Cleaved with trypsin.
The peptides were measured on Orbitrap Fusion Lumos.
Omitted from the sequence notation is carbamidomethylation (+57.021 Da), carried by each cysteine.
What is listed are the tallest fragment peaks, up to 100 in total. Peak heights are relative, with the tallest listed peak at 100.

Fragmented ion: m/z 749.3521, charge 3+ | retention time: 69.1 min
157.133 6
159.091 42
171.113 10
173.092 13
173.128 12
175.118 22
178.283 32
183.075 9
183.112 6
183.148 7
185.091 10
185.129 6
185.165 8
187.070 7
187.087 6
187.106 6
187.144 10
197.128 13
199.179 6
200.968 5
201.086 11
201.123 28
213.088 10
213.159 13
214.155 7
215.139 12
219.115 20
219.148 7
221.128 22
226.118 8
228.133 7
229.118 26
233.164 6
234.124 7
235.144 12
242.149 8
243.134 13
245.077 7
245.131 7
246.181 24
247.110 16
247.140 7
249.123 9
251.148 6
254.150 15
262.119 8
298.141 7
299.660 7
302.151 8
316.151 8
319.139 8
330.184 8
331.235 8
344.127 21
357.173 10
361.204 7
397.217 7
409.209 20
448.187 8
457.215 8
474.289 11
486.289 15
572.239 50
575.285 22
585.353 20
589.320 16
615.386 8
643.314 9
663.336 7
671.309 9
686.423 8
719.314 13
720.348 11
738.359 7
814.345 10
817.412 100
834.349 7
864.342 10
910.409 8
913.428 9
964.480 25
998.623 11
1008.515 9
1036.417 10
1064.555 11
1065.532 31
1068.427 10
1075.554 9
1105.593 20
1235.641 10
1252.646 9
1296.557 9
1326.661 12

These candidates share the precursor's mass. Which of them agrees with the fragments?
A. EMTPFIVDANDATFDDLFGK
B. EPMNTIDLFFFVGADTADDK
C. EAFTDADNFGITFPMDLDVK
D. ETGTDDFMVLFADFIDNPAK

Option C: EAFTDADNFGITFPMDLDVK.

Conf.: high, 99%
Assignments:
a2: 173.09
b2-H2O: 183.08
b2: 201.09
y2: 246.18
internal-NFG: 319.14
internal-PMD: 344.13
y3: 361.20
y7²⁺: 409.21
y4: 474.29
internal-PMDLD: 572.24
y5: 589.32
internal-PMDLDV: 671.31
y6: 720.35
y7: 817.41
b8: 864.34
y8: 964.48
y9: 1065.53
b10: 1068.43
y11: 1235.64